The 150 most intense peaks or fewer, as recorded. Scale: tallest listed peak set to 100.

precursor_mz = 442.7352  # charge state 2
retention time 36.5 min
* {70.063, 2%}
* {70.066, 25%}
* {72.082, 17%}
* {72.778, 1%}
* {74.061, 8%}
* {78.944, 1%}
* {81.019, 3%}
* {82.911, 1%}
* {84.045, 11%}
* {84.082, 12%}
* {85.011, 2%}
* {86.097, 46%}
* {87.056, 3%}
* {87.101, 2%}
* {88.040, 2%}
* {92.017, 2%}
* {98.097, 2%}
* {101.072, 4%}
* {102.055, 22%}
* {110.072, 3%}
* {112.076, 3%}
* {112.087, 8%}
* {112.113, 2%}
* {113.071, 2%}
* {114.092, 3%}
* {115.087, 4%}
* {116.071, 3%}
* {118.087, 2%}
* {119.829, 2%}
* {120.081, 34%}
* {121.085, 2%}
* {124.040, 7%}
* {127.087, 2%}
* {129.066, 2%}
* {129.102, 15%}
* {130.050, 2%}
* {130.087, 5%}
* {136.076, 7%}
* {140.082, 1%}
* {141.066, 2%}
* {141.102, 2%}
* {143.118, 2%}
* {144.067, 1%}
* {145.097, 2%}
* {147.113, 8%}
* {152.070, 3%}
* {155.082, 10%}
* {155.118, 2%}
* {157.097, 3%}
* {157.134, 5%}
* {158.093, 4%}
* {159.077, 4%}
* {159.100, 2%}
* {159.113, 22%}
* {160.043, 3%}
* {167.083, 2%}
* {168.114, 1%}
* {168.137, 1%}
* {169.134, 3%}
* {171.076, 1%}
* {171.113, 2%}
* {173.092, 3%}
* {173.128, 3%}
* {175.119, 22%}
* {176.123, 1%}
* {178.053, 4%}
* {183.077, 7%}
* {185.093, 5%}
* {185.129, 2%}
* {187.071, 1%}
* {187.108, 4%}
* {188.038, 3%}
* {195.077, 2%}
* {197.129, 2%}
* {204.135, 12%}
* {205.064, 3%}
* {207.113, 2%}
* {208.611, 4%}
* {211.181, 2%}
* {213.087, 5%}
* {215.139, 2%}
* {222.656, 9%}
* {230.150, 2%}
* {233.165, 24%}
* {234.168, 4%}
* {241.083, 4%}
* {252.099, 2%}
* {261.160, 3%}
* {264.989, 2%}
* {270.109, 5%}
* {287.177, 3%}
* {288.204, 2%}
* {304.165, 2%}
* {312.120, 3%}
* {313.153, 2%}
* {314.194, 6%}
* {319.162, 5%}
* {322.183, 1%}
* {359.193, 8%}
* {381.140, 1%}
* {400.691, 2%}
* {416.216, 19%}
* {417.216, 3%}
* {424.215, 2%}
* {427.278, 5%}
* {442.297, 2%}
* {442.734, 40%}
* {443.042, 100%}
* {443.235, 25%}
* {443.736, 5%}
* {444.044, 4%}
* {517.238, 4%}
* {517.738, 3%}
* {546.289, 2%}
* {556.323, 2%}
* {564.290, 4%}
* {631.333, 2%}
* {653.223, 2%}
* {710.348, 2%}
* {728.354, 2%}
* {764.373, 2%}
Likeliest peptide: TKEGFFR (more likely than not)
Observed mass: 883.456 Da
What each peak is: y1 +R = 175.119; b2 +TK = 230.150; b3 +E = 359.193; b4 +G = 416.216; b4 2+ = 208.611; b6 +FF = 710.348; y1-NH3 = 158.093; y5-H2O 2+ = 319.162; a1 = 74.061; prec 2+ = 442.734; immonium E-H2O = 84.045; immonium K-NH3 = 84.082; immonium E = 102.055; immonium R-NH3 = 112.087; immonium F = 120.081; immonium F isotope = 121.085; y1 isotope = 176.123; b4 isotope = 417.216; prec 2+ isotope = 443.235; prec 2+ 2nd isotope = 443.736

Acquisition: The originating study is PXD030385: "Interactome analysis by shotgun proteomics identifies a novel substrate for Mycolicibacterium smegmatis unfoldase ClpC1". The biological source of the sample is Mycolicibacterium smegmatis MC2 155. Experimental condition: strain: MC2155; treatment: anti-FLAG co-immunoprecipitation. Digestion was done with trypsin. Mass spectrometer used: Q Exactive.